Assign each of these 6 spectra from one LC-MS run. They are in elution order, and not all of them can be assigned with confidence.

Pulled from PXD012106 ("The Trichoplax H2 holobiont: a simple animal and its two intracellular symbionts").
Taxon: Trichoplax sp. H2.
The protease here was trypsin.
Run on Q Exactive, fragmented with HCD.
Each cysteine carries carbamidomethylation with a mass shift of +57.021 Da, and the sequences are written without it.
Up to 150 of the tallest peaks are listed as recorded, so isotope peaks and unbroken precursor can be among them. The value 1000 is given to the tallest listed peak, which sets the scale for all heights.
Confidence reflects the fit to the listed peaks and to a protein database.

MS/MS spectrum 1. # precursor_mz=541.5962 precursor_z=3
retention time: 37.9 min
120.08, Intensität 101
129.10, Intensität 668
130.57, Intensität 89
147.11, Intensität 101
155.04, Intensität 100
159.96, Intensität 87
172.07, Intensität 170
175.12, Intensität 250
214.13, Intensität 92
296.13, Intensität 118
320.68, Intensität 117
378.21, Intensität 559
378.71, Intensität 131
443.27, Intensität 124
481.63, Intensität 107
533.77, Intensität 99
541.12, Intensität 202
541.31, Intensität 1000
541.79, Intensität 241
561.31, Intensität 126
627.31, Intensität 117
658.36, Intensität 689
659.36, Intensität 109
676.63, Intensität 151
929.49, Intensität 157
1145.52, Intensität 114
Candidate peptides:
  GNQAWHSSPPSGNKR - 98%
From protein: Syntaxin-binding protein 4 (TRIADDRAFT_64242, B3S767)
Position in protein: 252-266
Peaks accounted for: 155.04 = b2-NH3, 172.07 = b2, 175.12 = y1, 320.68 = y6-H2O^2, 378.21 = y7^2, 378.71 = y7^2 iso1, 533.77 = y10^2, 561.31 = y5, 658.36 = y6, 659.36 = y6 iso1, 929.49 = y9

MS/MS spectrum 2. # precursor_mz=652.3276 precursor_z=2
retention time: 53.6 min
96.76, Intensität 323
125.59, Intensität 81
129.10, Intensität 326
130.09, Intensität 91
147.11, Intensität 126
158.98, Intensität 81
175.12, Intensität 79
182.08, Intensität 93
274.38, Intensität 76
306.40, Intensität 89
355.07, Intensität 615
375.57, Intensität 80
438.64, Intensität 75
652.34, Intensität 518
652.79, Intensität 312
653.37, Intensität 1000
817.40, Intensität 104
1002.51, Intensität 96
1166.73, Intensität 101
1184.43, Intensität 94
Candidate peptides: none found

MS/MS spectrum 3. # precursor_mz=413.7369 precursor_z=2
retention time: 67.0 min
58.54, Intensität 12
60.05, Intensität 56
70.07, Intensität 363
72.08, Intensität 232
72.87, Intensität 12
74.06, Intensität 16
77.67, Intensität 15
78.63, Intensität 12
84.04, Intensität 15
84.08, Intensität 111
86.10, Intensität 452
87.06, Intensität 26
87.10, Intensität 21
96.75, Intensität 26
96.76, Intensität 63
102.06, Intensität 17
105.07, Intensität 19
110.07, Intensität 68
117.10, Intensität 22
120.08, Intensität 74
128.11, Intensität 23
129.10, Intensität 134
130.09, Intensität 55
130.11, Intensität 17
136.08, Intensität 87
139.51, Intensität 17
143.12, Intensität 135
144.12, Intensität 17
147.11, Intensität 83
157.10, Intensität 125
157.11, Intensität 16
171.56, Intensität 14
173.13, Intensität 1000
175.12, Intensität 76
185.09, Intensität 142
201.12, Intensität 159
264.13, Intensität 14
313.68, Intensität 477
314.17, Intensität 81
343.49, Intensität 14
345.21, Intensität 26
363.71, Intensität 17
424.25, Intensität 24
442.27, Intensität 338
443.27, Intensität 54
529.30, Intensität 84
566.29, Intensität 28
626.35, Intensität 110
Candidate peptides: unidentified

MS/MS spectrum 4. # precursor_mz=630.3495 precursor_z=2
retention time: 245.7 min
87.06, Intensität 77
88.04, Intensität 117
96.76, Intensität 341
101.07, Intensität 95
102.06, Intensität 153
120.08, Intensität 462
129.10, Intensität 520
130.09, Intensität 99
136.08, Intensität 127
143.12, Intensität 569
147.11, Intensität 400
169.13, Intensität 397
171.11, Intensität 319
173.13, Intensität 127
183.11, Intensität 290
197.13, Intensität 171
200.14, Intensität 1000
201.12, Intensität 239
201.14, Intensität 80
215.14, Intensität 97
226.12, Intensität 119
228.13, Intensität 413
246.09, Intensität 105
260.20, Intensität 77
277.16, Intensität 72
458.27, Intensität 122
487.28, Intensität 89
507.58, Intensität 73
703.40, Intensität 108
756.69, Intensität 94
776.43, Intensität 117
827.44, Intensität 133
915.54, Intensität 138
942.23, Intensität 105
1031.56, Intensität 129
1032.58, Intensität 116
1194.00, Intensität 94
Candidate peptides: not identified

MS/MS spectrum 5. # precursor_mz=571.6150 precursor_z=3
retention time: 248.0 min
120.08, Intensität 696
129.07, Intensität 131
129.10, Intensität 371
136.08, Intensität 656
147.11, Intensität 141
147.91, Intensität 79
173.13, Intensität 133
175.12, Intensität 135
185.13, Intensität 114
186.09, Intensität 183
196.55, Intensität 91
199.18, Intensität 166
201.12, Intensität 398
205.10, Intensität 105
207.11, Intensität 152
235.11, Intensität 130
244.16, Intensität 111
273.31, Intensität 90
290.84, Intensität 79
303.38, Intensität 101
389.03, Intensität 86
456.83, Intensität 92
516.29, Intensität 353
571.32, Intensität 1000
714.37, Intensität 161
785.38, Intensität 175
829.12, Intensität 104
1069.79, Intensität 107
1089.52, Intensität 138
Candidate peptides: none found

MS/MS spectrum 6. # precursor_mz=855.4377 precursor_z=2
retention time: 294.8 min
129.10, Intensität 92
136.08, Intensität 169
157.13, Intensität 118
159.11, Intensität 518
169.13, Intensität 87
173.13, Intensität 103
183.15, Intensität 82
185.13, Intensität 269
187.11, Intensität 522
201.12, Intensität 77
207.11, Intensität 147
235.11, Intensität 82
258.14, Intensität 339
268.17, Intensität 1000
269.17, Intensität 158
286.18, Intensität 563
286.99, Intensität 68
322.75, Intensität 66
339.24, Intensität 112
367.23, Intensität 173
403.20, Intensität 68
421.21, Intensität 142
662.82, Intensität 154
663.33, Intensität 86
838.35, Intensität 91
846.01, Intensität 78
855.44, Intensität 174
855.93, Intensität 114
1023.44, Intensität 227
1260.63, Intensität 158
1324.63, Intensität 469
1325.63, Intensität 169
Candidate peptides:
  KEKPMEQPFEYRK - 60%
Peaks accounted for: 129.10 = y1-H2O, 136.08 = immonium Y, 258.14 = b2, 662.82 = y10^2, 663.33 = y10^2 iso1, 855.44 = parent^2, 855.93 = parent^2 iso1, 1324.63 = y10, 1325.63 = y10 iso1